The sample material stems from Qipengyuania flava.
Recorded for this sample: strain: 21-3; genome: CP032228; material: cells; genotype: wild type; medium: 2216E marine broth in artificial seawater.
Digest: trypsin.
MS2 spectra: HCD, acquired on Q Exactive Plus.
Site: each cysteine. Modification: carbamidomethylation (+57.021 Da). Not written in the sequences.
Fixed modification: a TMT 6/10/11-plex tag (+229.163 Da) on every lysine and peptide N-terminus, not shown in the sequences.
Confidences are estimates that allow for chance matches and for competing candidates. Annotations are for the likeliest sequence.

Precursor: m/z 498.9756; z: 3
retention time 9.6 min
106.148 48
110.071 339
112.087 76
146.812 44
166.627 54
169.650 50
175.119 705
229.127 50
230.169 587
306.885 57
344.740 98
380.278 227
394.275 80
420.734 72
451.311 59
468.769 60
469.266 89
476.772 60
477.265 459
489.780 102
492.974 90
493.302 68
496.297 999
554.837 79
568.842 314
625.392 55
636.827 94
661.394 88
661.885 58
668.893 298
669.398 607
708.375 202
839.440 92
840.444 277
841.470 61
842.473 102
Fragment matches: 175.119: y1, 496.297: y4, 708.375: y6, 344.740: b2++, 394.275: b3++, 568.842: b6++, 625.392: b7++, 229.127: y2-NH3, 492.974: prec-H2O+++, 493.302: prec-NH3+++, 110.071: immonium H, 112.087: immonium R-NH3, 230.169: cleaved tag
Matches:
  TKVPDHIAR - confident, 99%
Modified residues: only the fixed ones; Chemical formula: C61[13C]8H117N17[15N]2O17; Backbone bonds with an ion: 6 of 8; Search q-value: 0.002; Residues the ladder does not order: T1-K2, P4-D5